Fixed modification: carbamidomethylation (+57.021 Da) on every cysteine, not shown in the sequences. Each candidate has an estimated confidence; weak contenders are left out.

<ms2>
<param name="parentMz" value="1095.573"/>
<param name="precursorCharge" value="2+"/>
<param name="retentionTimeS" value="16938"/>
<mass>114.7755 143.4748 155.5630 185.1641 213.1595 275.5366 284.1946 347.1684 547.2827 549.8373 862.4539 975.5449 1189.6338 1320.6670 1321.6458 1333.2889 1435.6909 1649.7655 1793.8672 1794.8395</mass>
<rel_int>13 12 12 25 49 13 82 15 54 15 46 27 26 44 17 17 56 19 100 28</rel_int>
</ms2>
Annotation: a2 at 185.1641; b2 at 213.1595; b3 at 284.1946; y3 at 347.1684; y5 at 547.2827; y8 at 862.4539; y9 at 975.5449; y11 at 1189.6338; y12 at 1320.6670; y13 at 1435.6909; y17 at 1793.8672
Putative peptide: VLALGSDVDMDVLTTLSLGDR
How sure: 99%
Molecular formula: C93H160N24O34S
Calculated mass: 2189.1249 Da
Explained intensity: 78%
Bonds covered: 10 of 20

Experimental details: The sample comes from Homo sapiens. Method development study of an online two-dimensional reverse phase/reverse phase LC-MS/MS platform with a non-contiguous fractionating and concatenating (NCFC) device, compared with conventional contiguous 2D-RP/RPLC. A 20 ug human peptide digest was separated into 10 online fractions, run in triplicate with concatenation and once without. Sample details: fraction: 04. Tandem mass spectra were obtained by HCD.